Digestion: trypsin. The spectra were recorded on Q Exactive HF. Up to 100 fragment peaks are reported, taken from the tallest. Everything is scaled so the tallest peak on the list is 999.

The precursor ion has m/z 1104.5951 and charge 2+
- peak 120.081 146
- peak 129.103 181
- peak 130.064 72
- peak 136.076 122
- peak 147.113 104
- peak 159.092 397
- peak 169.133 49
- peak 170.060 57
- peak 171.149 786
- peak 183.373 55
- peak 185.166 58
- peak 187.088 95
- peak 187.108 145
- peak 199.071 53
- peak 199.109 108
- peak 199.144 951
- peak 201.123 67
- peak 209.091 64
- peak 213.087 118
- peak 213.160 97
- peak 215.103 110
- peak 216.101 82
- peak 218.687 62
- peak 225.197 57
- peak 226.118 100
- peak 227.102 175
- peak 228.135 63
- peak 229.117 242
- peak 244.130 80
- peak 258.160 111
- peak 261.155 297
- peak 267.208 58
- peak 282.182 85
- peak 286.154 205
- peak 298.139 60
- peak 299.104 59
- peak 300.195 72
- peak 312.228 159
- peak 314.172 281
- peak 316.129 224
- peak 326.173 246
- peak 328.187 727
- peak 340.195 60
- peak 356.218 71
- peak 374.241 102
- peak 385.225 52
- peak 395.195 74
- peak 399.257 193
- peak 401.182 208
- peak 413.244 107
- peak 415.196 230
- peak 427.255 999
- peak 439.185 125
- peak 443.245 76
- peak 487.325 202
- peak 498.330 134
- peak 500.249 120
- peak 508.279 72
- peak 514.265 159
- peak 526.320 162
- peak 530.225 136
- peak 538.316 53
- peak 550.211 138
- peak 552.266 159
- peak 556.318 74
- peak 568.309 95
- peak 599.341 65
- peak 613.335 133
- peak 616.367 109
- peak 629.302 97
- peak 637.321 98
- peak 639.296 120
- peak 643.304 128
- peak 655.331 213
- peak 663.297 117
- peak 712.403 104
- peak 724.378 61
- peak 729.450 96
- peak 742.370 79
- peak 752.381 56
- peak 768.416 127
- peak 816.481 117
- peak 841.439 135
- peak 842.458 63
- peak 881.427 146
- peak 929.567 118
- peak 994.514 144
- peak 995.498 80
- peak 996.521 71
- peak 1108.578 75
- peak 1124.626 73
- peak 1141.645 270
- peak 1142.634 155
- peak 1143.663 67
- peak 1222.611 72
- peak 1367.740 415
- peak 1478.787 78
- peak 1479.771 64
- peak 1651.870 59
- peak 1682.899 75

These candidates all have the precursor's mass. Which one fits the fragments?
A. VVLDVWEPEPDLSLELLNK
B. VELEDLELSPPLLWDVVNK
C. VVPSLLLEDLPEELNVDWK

Final answer: A, VVLDVWEPEPDLSLELLNK. How many b and y ions match? 16 for A, 4 for B and 2 for C.

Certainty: 99%
Ion assignments:
427.255 → b4
199.144 → b2
171.149 → a2
328.187 → internal-VLD
1367.740 → y12
159.092 → immonium W
261.155 → y2
1141.645 → y10
326.173 → internal-PDL
415.196 → internal-VWE
655.331 → internal-PDLSLE
401.182 → internal-DVW
487.325 → y4
399.257 → a4
129.103 → y1-H2O
526.320 → b5
552.266 → internal-PEPDL
312.228 → b3
514.265 → internal-LDVW
530.225 → internal-DVWE
841.439 → b7
498.330 → a5
439.185 → internal-PEPD
639.296 → internal-PEPDLS
929.567 → y8
816.481 → y7
616.367 → y5
147.113 → y1
712.403 → b6
374.241 → y3
729.450 → y6
244.130 → y2-NH3
1124.626 → y10-NH3
356.218 → internal-LEL
996.521 → y17-H2O^2+
599.341 → y5-NH3